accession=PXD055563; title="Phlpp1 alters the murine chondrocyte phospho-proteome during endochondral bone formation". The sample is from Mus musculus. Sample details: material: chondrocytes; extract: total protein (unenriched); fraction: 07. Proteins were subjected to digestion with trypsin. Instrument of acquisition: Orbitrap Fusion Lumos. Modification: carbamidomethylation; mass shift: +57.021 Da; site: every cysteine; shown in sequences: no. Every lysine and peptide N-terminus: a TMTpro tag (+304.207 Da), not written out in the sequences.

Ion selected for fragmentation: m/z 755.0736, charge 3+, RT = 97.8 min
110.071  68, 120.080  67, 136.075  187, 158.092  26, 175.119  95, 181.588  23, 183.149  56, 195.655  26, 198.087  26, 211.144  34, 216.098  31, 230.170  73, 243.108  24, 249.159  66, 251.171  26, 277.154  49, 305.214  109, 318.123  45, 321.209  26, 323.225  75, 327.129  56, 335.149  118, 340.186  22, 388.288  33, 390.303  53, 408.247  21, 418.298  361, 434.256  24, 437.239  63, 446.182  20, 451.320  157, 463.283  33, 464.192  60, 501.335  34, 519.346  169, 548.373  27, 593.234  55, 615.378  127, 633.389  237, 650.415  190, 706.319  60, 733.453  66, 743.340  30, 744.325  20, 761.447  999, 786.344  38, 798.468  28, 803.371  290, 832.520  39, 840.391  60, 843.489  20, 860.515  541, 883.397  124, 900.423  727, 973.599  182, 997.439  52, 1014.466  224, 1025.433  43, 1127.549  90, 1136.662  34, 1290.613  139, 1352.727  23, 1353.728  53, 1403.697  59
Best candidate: ITNQVIYLNPPIEECR
How sure: 99%
Mods: only the fixed ones | Formula: C94[13C]7H164N24[15N]2O30S | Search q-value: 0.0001 | Organism: Mus musculus | Order not fixed by the main ion series: none
Fragment assignments:
imm(Y) 136.075
y(1)-NH3 158.092
y(1) 175.119
int PI-CO 183.149
int TN-H2O 198.087
int PI 211.144
int TN 216.098
int NQ 243.108
int IY-CO 249.159
int IY 277.154
whole tag 305.214
y(2)-NH3 318.123
y(2) 335.149
int PIE 340.186
a(1) 390.303
b(1) 418.298
int PPIE 437.239
y(3)-H2O 446.182
y(3) 464.192
b(2)-H2O 501.335
b(2) 519.346
y(4) 593.234
b(3)-H2O 615.378
b(3) 633.389
y(5) 706.319
a(4) 733.453
b(4) 761.447
y(6)-NH3 786.344
y(6) 803.371
a(5) 832.520
b(5)-NH3 843.489
b(5) 860.515
y(7)-NH3 883.397
y(7) 900.423
b(6) 973.599
y(8)-NH3 997.439
y(8) 1014.466
y(9) 1127.549
b(7) 1136.662
y(10) 1290.613
y(11) 1403.697